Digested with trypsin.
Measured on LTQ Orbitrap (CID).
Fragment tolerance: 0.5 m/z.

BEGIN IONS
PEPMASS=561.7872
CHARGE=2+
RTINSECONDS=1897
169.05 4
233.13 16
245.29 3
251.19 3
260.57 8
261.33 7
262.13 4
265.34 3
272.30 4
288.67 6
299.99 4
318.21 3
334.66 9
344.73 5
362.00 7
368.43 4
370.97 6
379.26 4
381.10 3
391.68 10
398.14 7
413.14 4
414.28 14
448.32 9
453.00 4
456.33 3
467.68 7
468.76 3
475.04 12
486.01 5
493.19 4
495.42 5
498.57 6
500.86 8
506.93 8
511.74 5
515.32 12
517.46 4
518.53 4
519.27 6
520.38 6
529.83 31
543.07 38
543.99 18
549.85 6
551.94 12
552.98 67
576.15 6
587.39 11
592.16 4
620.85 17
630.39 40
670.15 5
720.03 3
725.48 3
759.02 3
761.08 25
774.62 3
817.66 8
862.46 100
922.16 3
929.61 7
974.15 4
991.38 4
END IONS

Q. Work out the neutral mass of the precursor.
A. 1121.560 Da; that is (m/z − 1.00728) times 2.

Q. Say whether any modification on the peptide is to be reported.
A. Yes, list oxidation on M1.

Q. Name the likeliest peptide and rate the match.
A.
  M[+15.9949]ITMDNIIR - 0.98

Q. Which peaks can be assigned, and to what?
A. 233.13 [a2], 493.19 [b4], 515.32 [y4], 552.98 [prec-H2O^2], 630.39 [y5], 862.46 [y7]

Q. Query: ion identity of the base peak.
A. It is y7 at m/z 862.46: the last 7 residues (TMDNIIR), charge 1+.

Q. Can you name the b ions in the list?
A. b4.

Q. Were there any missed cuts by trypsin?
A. Zero.